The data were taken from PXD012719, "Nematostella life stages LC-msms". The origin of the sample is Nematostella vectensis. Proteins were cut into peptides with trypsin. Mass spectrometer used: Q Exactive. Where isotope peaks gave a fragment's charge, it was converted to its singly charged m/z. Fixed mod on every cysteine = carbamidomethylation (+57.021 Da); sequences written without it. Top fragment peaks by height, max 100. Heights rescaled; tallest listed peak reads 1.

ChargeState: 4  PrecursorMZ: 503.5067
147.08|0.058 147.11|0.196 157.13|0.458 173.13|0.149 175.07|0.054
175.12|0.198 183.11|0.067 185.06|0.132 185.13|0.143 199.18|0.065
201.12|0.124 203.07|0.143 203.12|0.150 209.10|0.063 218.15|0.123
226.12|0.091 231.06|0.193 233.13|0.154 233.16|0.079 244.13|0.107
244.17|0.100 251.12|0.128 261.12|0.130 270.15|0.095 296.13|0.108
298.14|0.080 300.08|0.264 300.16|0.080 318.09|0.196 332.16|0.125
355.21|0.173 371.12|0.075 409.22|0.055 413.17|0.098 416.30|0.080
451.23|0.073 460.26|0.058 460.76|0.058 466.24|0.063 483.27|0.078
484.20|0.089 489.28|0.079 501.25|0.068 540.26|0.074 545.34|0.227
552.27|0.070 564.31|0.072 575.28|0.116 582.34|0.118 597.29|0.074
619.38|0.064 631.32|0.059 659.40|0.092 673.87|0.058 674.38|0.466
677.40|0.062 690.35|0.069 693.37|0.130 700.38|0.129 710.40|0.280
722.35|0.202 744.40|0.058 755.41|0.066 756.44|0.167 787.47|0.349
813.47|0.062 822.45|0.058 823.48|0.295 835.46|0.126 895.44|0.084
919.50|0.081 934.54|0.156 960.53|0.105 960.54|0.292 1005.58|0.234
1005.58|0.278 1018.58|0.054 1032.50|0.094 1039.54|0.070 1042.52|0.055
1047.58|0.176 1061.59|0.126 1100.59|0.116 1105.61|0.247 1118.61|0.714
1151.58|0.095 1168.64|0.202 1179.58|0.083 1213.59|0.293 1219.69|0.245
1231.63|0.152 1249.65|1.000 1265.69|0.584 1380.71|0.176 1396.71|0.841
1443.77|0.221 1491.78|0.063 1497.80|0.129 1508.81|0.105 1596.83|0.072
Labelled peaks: 147.11 (y1 +K) | 218.15 (y2 +A) | 355.21 (y3 +H) | 483.27 (y4 +Q) | 582.34 (y5 +V) | 710.40 (y6 +Q) | 823.48 (y7 +I) | 960.54 (y8 +H) | 1061.59 (y9 +T) | 1118.61 (y10 +G) | 1249.65 (y11 +M) | 1396.71 (y12 +F) | 466.24 (y12+++) | 1596.83 (y14 +SL) | 185.13 (b2 +AL) | 300.16 (b3 +D) | 201.12 (y2-NH3) | 693.37 (y6-NH3) | 1100.59 (y10-H2O) | 1231.63 (y11-H2O) | 690.35 (y12-NH3++) | 1491.78 (y13-H2O) | 484.20 (b5-H2O) | 597.29 (b6-H2O) | 157.13 (a2) | 296.13 (int GTH) | 300.08 (int DDS-H2O) | 318.09 (int DDS)
Proposed sequence: ALDDSLFMGTHIQVQHAK 99%
PTMs: none
Formula: C88H139N25O27S
Precursor mass error: -0.8 ppm
Backbone bonds with an ion: 15 of 17
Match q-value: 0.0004
Protein: RNA-binding protein 4.1-like (NEMVEDRAFT_v1g248588, A7T285)
Measured neutral mass: 2009.998 Da
Order not fixed by the main ion series: A1-L2, S5-L6